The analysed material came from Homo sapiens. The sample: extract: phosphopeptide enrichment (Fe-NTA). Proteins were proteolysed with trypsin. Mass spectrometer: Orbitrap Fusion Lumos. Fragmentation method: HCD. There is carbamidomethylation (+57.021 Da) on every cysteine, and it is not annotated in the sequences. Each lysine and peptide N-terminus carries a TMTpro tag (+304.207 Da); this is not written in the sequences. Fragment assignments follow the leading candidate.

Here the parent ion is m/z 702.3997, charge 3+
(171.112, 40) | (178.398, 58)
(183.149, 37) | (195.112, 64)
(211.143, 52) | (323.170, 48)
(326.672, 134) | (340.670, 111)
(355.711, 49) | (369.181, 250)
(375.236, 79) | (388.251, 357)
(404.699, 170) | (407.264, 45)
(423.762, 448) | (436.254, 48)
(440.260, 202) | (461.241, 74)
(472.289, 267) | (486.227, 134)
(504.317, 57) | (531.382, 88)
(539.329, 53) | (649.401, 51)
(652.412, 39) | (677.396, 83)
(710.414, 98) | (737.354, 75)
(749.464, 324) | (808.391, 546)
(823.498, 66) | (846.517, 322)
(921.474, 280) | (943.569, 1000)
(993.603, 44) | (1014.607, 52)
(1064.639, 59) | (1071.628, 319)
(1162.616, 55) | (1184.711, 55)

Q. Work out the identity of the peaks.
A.
y(4) 440.26
y(5) +V 539.33
y(6) +L 652.41
y(7) +P 749.46
y(7) 2+ 375.24
y(8) +P 846.52
y(8) 2+ 423.76
y(9) +P 943.57
y(9) 2+ 472.29
y(10) +A 1014.61
y(11) +G 1071.63
y(12) +L 1184.71
y(13) 2+ +L 649.40
b(1) +T[+79.9663] 486.23
b(4) +PPG 737.35
b(5) +A 808.39
b(6) +L 921.47
b(9) +LGA 1162.62
b(5)-H3PO4 710.41
b(6)-H3PO4 823.50
b(8)-H3PO4 993.60
b(9)-H3PO4 1064.64
LG internal 171.11
PL-CO internal 183.15
PP internal 195.11
PL internal 211.14
PPGA internal 323.17
PPLV internal 407.26
PPGAL internal 436.25
PPPLV internal 504.32

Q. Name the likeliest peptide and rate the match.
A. T[+79.9663]PPGALLGAPPPLVPAPR, near certain, 99%

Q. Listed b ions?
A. b1, b4, b5, b6 and b9.

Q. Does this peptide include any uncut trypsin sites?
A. Missed cleavages: none.